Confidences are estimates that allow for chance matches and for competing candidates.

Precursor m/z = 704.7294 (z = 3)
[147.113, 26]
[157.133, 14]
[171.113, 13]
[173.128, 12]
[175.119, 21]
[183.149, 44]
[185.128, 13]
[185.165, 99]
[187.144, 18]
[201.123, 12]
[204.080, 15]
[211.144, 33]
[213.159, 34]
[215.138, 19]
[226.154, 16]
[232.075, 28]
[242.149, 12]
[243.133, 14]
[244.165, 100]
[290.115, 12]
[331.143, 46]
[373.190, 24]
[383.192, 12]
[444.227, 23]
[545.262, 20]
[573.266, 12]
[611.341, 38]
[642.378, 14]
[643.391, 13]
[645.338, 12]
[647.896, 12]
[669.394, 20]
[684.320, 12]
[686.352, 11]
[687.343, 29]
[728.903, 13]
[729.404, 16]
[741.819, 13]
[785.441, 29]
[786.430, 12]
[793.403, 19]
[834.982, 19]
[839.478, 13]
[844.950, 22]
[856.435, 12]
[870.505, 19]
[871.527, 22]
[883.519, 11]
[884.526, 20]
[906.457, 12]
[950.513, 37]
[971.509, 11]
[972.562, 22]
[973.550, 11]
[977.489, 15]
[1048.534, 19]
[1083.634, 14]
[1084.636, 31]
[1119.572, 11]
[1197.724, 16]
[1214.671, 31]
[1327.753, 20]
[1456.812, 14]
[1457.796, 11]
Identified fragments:
ion	m/z
y1	147.113
y2	244.165
y8	871.527
y9	972.562
y11	1214.671
y12	1327.753
y13(2+)	728.903
y14(2+)	785.441
y15(2+)	834.982
y16(2+)	870.505
y17(2+)	950.513
b2	213.159
b3	373.190
b4	444.227
y2-18	226.154
a2	185.165
internal-C(cam)AV	331.143
y13(2+) M+1	729.404
Putative peptide: VIC(cam)AVLEINQTETGIKVPK, probability 99%
Modified residues: carbamidomethylation on C3
Chemical formula: C93H162N24O29S
Calculated mass: 2111.1660 Da
Error: +0.2 ppm
From protein: serine--tRNA ligase (100114394, A0A7M7G4X7)
Neutral mass: 2111.166 Da

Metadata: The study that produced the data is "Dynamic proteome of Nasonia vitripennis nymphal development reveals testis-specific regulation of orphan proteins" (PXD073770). This one is from Nasonia vitripennis. Protein digestion was performed with trypsin. The experiment used Q Exactive HF as its mass spectrometer.